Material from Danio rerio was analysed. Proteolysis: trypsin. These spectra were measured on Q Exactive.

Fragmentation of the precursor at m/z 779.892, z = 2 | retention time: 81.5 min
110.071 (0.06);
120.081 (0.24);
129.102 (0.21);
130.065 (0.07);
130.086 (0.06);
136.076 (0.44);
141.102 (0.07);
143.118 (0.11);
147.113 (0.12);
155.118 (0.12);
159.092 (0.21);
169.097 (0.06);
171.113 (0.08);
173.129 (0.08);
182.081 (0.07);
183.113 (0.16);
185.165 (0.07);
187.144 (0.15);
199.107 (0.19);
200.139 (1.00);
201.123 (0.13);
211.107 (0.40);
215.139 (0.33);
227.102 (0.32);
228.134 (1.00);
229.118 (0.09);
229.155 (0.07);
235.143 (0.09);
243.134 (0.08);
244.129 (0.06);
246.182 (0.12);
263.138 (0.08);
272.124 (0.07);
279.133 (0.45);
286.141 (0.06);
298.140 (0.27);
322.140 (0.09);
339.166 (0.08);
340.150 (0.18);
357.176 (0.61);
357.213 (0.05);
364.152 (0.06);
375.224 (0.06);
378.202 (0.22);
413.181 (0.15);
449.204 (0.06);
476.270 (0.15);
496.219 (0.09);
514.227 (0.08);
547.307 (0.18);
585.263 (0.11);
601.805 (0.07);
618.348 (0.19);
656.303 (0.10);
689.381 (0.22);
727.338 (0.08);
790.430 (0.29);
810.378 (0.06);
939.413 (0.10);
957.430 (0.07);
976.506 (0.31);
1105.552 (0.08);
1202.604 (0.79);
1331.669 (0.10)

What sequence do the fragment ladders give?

The neutral mass calculated from the precursor m/z 779.892 and charge 2+ is 1557.769 Da.

y series, C-terminal residue first, counted from water plus a proton (19.018):
y1 147.113: +128.095 = K
y2 246.182: +99.069 = V
y3 375.224: +129.042 = E
y4 476.270: +101.046 = T
y5 547.307: +71.037 = A
y6 618.348: +71.041 = A
y7 689.381: +71.033 = A
y8 790.430: +101.049 = T
y9 976.506: +186.076 = W
y10 1105.552: +129.046 = E
y11 1202.604: +97.052 = P
Between the last y ion and the whole peptide (MH+): 356.17 = an open gap

In the b series, reading runs from the N-terminus and begins at a proton (1.007):
b2 228.134: +227.127 = possibly A + R, or L/I + N, or Q + V
b3 357.176: +129.042 = E

What the steps support is {227.127}EPEWTAAATEVK; they leave the rest open.

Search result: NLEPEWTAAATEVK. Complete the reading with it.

227.127: NL, 227.127 by calculation
Its calculated mass is 1557.767 Da, and the precursor gives 1557.769.

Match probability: 0.99
Ion assignments:
- b2, 228.134
- a2, 200.139
- y11, 1202.604
- b3, 357.176
- b2-NH3, 211.107
- int. LE-CO, 215.139
- int. EP, 227.102
- y9, 976.506
- y8, 790.430
- y7, 689.381
- y1-H2O, 129.102
- Imm-W, 159.092
- y6, 618.348
- int. EP-CO, 199.107
- y5, 547.307
- b3-NH3, 340.150
- y4, 476.270
- int. PEW, 413.181
- int. EV-CO, 201.123
- y1, 147.113
- y2, 246.182
- int. PEWTA, 585.263
- int. PEWTAA, 656.303
- int. EV, 229.118
- b3-H2O, 339.166
- int. PEWT, 514.227
- int. LE, 243.134
- y10, 1105.552
- y2-NH3, 229.155
- y11++, 601.805
- int. TAA, 244.129
- y1-NH3, 130.086
- y3, 375.224
- y3-H2O, 357.213